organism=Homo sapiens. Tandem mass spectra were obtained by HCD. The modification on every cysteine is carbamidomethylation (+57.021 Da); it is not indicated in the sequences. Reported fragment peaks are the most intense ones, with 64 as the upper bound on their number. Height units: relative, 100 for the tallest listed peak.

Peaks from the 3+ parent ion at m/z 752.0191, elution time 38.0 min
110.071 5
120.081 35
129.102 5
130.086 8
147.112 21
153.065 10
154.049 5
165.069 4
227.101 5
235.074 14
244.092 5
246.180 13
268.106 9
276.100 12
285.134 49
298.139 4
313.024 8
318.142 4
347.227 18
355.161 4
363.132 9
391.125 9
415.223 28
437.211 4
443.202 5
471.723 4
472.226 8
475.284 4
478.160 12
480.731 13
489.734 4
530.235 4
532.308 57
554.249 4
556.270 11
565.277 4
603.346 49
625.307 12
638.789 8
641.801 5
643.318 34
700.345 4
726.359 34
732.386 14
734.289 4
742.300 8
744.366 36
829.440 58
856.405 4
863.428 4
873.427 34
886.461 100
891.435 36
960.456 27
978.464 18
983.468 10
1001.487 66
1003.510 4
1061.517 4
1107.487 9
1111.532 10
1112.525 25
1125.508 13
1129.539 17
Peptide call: FHGTSLTFSM(+15.99)QDGPEAGQTVK (99%)
Modifications: oxidation on M10
Chemical formula: C97H148N26O34S
Monoisotopic mass: 2253.0372 Da
Precursor mass error: -0.8 ppm
Share of listed intensity explained: 92%
Bond coverage: 18 of 20
Precursor neutral mass: 2253.035 Da
Order not fixed by the main ion series: F1-H2, G3-T4
Labelled peaks:
147.112 → y1 +K
246.180 → y2 +V
347.227 → y3 +T
475.284 → y4 +Q
532.308 → y5 +G
603.346 → y6 +A
732.386 → y7 +E
829.440 → y8 +P
415.223 → y8^2+
886.461 → y9 +G
1001.487 → y10 +D
1129.539 → y11 +Q
565.277 → y11^2+
638.789 → y12^2+ +M(+15.99)
285.134 → b2 +FH
443.202 → b4 +GT
530.235 → b5 +S
643.318 → b6 +L
744.366 → b7 +T
891.435 → b8 +F
978.464 → b9 +S
489.734 → b9^2+
1125.508 → b10 +M(+15.99)
129.102 → y1-18
130.086 → y1-17
983.468 → y10-18
1111.532 → y11-18
1112.525 → y11-17
556.270 → y11-18^2+
625.307 → b6-18
726.359 → b7-18
873.427 → b8-18
437.211 → b8-18^2+
960.456 → b9-18
480.731 → b9-18^2+
1107.487 → b10-18
554.249 → b10-18^2+
227.101 → int. PE
235.074 → int. SM(+15.99)
244.092 → int. QD
276.100 → int. M(+15.99)Q
298.139 → int. PEA
355.161 → int. GPEA
363.132 → int. SM(+15.99)Q
391.125 → int. M(+15.99)QD
478.160 → int. SM(+15.99)QD
110.071 → imm H
120.081 → imm F